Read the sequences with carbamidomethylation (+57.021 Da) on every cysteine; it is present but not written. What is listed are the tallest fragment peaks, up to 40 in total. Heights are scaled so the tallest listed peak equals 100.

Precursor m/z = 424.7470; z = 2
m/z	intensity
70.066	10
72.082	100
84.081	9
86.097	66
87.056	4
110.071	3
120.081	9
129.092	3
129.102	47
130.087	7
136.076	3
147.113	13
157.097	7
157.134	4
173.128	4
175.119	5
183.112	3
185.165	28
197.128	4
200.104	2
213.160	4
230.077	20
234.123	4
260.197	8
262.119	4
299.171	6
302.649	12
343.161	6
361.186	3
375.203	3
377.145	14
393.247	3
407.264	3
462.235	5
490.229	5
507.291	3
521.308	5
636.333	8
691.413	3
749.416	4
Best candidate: VLDNFIK
Confidence in the match: confident
Mods: none; Elemental formula: C40H65N9O11; Calculated monoisotopic mass: 847.4804 Da; Mass error: -1.1 ppm; Backbone bonds with an ion: 6 of 6; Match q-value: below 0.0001; Protein: Aldehyde dehydrogenase (A0A068Y8L2); Location: 253-259; Organism: Echinococcus multilocularis; Order not shown by the fragments: none
Marked peaks: imm V (72.08); imm K-NH3 (84.08); imm L/I (86.10); imm N (87.06); imm F (120.08); y1-H2O (129.10); y1-NH3 (130.09); y1 (147.11); a2 (185.17); b2 (213.16); internal DN (230.08); internal NF-CO (234.12); y2 (260.20); internal NF (262.12); internal LDN (343.16); internal NFI (375.20); internal DNF (377.15); y3 (407.26); internal LDNF (490.23); y4 (521.31); y5 (636.33); y6 (749.42)

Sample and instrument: Organism of origin: Echinococcus multilocularis. Sample details: material: metacestode vesicle tissue; method: nanoLC C18, Q Exactive, data-dependent label-free. Cleavage enzyme: trypsin. Acquired with HCD fragmentation.